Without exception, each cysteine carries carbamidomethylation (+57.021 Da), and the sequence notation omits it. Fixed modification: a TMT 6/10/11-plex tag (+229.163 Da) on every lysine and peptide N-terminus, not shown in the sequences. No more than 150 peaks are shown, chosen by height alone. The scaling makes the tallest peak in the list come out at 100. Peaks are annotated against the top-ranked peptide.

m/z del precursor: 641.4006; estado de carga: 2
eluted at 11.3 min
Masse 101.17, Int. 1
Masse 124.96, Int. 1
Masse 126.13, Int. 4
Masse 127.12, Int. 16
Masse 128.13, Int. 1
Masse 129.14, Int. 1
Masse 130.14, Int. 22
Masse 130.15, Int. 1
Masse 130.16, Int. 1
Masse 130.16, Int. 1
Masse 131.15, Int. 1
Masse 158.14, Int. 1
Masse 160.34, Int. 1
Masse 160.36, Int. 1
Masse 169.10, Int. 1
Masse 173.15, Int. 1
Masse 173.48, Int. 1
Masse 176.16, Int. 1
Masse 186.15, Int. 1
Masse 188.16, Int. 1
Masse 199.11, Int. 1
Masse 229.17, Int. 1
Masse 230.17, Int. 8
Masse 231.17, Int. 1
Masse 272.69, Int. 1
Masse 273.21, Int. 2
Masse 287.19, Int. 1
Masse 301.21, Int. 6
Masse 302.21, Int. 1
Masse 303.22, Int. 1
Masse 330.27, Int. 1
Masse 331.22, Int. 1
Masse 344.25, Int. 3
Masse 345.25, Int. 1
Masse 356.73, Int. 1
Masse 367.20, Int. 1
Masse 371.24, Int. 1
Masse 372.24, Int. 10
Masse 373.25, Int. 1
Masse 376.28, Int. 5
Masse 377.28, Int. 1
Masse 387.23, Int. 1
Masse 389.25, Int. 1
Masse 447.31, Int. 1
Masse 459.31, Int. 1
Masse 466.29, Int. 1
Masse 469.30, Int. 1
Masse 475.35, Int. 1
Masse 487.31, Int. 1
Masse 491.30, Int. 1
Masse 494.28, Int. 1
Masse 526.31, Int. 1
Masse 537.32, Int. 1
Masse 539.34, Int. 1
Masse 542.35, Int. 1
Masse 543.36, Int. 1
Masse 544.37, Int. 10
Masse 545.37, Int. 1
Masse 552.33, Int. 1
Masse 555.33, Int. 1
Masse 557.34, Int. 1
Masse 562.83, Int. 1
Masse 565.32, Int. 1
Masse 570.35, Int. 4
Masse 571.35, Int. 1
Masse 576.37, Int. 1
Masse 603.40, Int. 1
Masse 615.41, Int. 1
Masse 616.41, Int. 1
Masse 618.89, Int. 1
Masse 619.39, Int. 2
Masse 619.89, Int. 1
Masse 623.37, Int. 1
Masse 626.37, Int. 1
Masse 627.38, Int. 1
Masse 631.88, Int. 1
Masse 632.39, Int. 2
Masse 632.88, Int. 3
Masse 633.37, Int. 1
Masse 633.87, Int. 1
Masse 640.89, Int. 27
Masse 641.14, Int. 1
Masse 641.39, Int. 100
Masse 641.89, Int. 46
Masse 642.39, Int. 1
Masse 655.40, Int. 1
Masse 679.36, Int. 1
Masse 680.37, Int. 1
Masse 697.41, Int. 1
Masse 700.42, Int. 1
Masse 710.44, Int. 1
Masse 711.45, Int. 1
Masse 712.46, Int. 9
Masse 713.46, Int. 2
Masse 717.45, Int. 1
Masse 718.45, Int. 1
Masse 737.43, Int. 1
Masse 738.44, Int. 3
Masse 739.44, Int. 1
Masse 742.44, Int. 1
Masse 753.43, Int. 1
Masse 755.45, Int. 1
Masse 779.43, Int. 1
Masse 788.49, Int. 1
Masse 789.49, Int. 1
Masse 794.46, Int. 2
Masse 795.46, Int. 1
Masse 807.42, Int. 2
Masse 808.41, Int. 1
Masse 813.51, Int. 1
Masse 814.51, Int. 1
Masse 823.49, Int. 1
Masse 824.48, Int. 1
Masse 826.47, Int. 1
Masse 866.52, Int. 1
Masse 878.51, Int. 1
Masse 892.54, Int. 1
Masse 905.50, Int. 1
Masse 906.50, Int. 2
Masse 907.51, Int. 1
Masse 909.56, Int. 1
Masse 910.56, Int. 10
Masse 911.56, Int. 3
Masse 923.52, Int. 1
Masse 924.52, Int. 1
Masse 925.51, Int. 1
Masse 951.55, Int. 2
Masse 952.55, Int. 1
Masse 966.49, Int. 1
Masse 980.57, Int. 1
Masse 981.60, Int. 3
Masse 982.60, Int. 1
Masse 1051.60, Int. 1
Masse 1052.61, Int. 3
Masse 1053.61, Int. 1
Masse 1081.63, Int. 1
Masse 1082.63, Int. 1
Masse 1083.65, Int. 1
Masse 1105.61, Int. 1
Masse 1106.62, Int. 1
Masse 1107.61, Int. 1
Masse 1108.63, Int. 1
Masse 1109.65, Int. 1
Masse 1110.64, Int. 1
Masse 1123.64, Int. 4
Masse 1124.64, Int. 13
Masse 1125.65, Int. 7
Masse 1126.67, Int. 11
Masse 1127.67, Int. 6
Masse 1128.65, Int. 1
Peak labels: y1 +K (376.28) | y2 +A (447.31) | y3 +P (544.37) | y4 +A (615.41) | y5 +P (712.46) | y5²⁺ (356.73) | y6 +T (813.51) | y7 +P (910.56) | y8 +A (981.60) | y8²⁺ (491.30) | b1 +A (301.21) | b2 +A (372.24) | b3 +P (469.30) | b4 +T (570.35) | b6 +PA (738.44) | y7-H2O (892.54) | b4-H2O (552.33) | a1 (273.21) | a2 (344.25) | a4 (542.35) | a6 (710.44) | int(AP) (169.10) | int(PT) (199.11) | int(APTP) (367.20) | whole tag (230.17) | reporter (126.13) | reporter (127.12) | reporter (128.13) | reporter (129.14) | reporter (130.14) | reporter (131.15) | whole tag isotope (231.17) | b1 isotope (302.21) | a2 isotope (345.25) | b2 isotope (373.25) | y1 isotope (377.28) | y3 isotope (545.37) | b4 isotope (571.35) | y4 isotope (616.41) | a6 isotope (711.45) | y5 isotope (713.46) | b6 isotope (739.44) | y6 isotope (814.51) | y7 isotope (911.56) | y8 isotope (982.60)
Putative peptide: AAPTPAPAK - almost certain, 99%
Modifications: only the fixed ones
Molecular formula: C53[13C]8H102N12[15N]2O15
Precursor mass error: +0.6 ppm
Matched intensity: 33%
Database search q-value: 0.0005
From protein: Uncharacterized protein (CHLRE_17g735350v5, A0A2K3CRC2)
Neutral mass: 1280.787 Da
Residues the ladder does not order: none

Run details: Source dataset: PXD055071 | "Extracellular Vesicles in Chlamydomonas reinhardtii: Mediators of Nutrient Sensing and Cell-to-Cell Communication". In terms of species, the sample is from Chlamydomonas reinhardtii. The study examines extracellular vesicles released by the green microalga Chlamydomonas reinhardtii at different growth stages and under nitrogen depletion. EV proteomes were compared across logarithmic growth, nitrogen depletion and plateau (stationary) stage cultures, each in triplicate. Sample details: material: extracellular vesicles from culture medium. Protease: trypsin. Setup: Orbitrap Fusion, HCD.